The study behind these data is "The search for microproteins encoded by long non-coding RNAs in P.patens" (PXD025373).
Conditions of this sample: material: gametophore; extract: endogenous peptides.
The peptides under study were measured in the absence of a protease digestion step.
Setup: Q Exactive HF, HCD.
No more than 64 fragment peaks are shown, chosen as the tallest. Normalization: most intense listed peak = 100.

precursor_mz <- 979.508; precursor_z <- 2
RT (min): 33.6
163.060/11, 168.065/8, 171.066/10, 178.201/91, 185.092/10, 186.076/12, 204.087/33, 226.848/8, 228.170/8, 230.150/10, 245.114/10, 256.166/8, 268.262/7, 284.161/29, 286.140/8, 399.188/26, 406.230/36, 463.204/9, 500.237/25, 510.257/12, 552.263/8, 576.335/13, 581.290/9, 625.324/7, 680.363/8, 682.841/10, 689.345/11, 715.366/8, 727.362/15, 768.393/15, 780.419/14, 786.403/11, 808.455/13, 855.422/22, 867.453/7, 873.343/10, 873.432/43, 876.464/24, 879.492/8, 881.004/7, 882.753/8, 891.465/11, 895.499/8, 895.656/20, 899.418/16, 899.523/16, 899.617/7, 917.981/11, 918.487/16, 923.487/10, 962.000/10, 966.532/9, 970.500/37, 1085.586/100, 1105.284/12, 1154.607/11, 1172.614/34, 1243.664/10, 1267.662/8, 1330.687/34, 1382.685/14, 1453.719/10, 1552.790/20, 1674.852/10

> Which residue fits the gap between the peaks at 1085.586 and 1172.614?
That is a gap of 87.028, so it matches serine (S) (residue mass 87.032).

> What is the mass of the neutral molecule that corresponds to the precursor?
1957.001 Da, calculated as (m/z − 1.00728) × 2.

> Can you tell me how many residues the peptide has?
Its length is 20 residues.

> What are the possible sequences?
#1 [Acetyl]-AAVDTKSASPPTVDAVKATS (confidence 99%)

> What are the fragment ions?
1085.586 (y11), 873.432 (b9), 406.230 (y4), 1330.687 (y14), 1172.614 (y12), 284.161 (b3), 399.188 (b4), 500.237 (b5), 876.464 (b18++), 855.422 (b9-H2O), 1552.790 (b16), 918.487 (b19-H2O++ iso1), 768.393 (b8-H2O), 727.362 (b15++), 1382.685 (b14), 780.419 (y16++), 576.335 (y6), 510.257 (int(PPTVD)), 917.981 (b19-H2O++), 786.403 (b8), 1154.607 (y12-H2O), 185.092 (b2), 230.150 (int(TK)), 1243.664 (y13), 682.841 (b14-H2O++), 1674.852 (y17), 1453.719 (b15), 581.290 (int(PPTVDA)), 1267.662 (b13), 715.366 (b7), 286.140 (int(AVD)), 256.166 (a3), 228.170 (int(VK)), 867.453 (b18-H2O++), 625.324 (b13-H2O++)

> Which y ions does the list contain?
y4, y6, y11, y12, y13, y14, y16 and y17.

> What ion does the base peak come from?
Peak at m/z 1085.586, assigned y11: the last 11 residues (PPTVDAVKATS), charge 1+.